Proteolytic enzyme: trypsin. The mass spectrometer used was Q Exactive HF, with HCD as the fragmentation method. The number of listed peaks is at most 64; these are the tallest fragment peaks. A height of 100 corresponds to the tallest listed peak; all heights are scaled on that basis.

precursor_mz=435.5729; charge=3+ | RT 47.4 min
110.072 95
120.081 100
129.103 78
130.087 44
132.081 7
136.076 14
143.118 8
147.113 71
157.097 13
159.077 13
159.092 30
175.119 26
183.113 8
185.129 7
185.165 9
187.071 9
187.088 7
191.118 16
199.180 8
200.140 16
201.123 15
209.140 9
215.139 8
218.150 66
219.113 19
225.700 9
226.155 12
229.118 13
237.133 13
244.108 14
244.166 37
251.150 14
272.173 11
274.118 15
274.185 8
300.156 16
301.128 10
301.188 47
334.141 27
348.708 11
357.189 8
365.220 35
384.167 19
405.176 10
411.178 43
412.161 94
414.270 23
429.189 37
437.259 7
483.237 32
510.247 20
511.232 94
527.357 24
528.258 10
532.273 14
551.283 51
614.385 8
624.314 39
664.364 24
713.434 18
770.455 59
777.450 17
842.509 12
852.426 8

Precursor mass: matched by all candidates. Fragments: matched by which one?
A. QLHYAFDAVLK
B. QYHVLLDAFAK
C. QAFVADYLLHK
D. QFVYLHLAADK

Option B. b and y ions that find a matching peak: 2 for A, 9 for B, 1 for C and 1 for D.

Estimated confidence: 99%
Marked peaks: 147.113 -> y1 | 218.150 -> y2 | 365.220 -> y3 | 183.113 -> y3^2 | 551.283 -> y5 | 664.364 -> y6 | 777.450 -> y7 | 429.189 -> b3 | 528.258 -> b4 | 129.103 -> y1-H2O | 130.087 -> y1-NH3 | 200.140 -> y2-H2O | 201.123 -> y2-NH3 | 274.118 -> b2-H2O | 411.178 -> b3-H2O | 412.161 -> b3-NH3 | 510.247 -> b4-H2O | 511.232 -> b4-NH3 | 624.314 -> b5-NH3 | 852.426 -> b7-NH3 | 159.077 -> internal DA-CO | 187.071 -> internal DA | 191.118 -> internal AF-CO | 209.140 -> internal HV-CO | 219.113 -> internal AF | 229.118 -> internal LD | 237.133 -> internal HV | 300.156 -> internal LDA | 301.128 -> internal YH | 334.141 -> internal DAF | 405.176 -> internal DAFA | 110.072 -> Imm-H | 120.081 -> Imm-F | 136.076 -> Imm-Y
Further peaks fit a co-eluting peptide: VGWIIGPK (2+, m/z 435.27): 157.097 -> b2 | 244.166 -> y2 | 301.188 -> y3 | 414.270 -> y4 | 527.357 -> y5 | 713.434 -> y6 | 770.455 -> y7